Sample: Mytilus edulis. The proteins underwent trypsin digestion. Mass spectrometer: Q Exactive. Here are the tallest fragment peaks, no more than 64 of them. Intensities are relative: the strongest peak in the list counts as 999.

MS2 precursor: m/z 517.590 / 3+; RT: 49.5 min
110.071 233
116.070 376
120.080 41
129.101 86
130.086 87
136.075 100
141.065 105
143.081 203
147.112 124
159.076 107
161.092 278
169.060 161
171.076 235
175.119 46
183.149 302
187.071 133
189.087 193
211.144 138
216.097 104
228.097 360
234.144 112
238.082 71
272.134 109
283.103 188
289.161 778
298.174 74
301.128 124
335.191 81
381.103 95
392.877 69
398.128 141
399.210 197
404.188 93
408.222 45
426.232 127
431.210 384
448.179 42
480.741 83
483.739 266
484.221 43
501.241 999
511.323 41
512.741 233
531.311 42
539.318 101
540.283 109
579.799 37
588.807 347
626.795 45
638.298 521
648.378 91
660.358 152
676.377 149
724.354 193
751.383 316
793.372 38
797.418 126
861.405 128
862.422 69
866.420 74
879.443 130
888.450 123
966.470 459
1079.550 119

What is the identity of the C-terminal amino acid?
R, arginine.

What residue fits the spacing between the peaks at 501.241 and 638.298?
They sit 137.057 apart, and that matches histidine (H) (residue mass 137.059).

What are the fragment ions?
y4 = 501.241 | y2 = 289.161 | y5 = 638.298 | y8 = 966.470 | b3-18 = 228.097 | y10^2 = 588.807 | y6 = 751.383 | internal PL-28 = 183.149 | a2 = 161.092 | y8^2 = 483.739 | b2-18 = 171.076 | immonium H = 110.071 | b2 = 189.087 | internal GE-18 = 169.060 | internal PLSQLH = 676.377 | internal PL = 211.144 | internal GE = 187.071 | y7 = 879.443 | internal PLSQ = 426.232 | y9 = 1079.550 | y2-17 = 272.134 | y9^2 = 540.283 | internal TG = 159.076 | internal TG-18 = 141.065 | internal SQ = 216.097 | internal PLSQL = 539.318 | y3 = 404.188 | internal PLS = 298.174 | y7-17 = 862.422 | y1 = 175.119 | y10-18^2 = 579.799

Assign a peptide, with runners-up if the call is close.
1. STGEPLSQLHPDNR (prob. 99%)

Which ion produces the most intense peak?
At m/z 501.241 the ion is y4, which denotes the last 4 residues (PDNR), charge 1+.

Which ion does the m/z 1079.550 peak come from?
At m/z 1079.550 the ion is y9, which denotes the last 9 residues (LSQLHPDNR), charge 1+.